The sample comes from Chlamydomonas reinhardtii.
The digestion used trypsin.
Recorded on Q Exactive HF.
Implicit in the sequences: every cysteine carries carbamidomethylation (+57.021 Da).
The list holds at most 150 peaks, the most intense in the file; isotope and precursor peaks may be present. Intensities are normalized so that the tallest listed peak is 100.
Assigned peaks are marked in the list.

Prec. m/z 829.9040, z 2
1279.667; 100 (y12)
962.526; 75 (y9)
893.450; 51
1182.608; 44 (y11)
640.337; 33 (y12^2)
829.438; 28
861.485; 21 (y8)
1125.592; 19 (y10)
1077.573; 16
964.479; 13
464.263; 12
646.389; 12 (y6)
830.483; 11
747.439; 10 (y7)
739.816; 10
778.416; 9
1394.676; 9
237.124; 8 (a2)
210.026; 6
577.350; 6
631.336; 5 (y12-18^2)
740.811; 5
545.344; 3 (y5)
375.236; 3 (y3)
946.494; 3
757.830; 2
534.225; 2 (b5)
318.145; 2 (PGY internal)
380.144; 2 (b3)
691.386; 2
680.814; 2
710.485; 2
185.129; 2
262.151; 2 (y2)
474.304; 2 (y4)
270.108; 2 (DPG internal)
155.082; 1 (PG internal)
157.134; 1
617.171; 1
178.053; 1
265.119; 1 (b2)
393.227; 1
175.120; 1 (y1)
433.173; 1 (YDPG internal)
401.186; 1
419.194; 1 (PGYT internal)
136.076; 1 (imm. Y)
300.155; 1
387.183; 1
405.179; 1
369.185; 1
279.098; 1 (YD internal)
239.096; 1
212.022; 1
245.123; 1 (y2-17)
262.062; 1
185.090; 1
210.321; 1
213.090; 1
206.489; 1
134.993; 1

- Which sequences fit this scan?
  - TYDPGYTNTTAVISR - 99%

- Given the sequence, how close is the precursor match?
  Expected m/z 829.9047; deviation -0.8 ppm.

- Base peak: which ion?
  Peak at m/z 1279.667, assigned y12: the last 12 residues (PGYTNTTAVISR), charge 1+.

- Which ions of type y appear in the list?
  y1, y2, y3, y4, y5, y6, y7, y8, y9, y10, y11 and y12.